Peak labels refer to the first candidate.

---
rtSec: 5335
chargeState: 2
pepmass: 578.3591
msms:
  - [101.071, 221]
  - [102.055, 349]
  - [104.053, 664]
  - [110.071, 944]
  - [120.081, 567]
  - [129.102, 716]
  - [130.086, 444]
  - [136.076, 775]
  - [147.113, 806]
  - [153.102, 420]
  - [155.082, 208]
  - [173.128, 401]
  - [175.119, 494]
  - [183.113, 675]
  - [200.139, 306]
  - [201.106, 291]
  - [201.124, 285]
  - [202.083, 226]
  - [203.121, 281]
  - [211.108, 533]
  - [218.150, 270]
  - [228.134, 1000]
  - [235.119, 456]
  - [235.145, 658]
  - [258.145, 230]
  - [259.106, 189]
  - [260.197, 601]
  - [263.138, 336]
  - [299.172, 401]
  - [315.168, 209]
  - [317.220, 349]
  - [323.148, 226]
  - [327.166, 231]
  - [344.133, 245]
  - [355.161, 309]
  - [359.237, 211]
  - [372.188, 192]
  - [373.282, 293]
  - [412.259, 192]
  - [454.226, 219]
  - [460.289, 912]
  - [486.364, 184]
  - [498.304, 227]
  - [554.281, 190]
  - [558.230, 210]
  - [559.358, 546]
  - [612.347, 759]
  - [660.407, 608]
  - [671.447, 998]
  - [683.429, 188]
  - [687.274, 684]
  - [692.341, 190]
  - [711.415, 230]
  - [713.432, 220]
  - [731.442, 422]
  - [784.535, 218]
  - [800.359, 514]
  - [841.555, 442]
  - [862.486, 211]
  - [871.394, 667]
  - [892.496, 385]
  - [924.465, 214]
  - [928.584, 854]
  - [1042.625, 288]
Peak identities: b2+ at 228.13 | y6+ at 671.45 | y9+ at 928.58 | y1+ at 147.11 | y1-H2O+ at 129.10 | y2+ at 260.20 | b2-NH3+ at 211.11 | y1-NH3+ at 130.09 | y8+ at 841.56 | int(LGQ) at 299.17 | b4-NH3+ at 355.16 | a2+ at 200.14 | y3+ at 373.28 | y10+ at 1042.63 | int(SGL) at 258.15 | imm. Q at 101.07 | y7+ at 784.54 | b3+ at 315.17 | int(LGQL) at 412.26 | b4+ at 372.19 | int(NSG) at 259.11 | y4+ at 486.36
What it could be: {"LNSGLGQLILK": 0.99}
Mods: none | Theoretical neutral mass: 1154.7023 Da | Matched intensity: 36%

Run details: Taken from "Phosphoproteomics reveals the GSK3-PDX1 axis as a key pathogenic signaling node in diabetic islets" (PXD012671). The study's record names Homo sapiens and Mus musculus. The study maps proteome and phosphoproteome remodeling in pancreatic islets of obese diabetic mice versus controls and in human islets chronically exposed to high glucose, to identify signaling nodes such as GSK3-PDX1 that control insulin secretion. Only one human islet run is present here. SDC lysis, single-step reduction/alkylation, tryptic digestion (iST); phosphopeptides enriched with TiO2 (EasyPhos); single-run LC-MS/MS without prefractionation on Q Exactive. Recorded for this sample: material: pancreatic islets. Digestion was done with trypsin. Data were collected with HCD fragmentation on Q Exactive.